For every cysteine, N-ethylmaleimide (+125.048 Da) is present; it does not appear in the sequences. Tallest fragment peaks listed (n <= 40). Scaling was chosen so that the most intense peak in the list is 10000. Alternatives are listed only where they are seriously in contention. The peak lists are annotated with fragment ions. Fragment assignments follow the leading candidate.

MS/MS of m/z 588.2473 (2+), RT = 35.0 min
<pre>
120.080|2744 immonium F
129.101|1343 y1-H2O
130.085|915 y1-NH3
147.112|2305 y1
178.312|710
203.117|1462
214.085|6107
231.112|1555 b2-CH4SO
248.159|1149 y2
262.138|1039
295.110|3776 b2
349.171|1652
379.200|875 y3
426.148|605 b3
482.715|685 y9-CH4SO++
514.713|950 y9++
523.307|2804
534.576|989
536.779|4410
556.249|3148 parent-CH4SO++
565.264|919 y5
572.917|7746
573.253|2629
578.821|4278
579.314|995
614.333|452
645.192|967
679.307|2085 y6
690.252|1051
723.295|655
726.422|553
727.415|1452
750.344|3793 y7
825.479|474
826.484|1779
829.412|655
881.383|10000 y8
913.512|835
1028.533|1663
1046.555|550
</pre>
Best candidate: FM[Oxidation]MANGEMTK [99%]
Modified residues: oxidation on M2
Formula: C48H78N12O16S3
Precursor mass error: -1.7 ppm
Measured neutral mass: 1174.480 Da
Stretches of unproven order: G6-E7

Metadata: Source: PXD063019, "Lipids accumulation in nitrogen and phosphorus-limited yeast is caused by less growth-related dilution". The study's record names Yarrowia lipolytica and Rhodotorula toruloides. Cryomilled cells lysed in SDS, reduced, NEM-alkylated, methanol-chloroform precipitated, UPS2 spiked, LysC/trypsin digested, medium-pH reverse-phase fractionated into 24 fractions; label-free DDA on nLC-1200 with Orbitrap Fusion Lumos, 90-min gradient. Conditions of this sample: strain: IFO0880; material: cells; method: label-free data-dependent acquisition, Orbitrap Fusion Lumos. enzyme=trypsin. These are HCD spectra.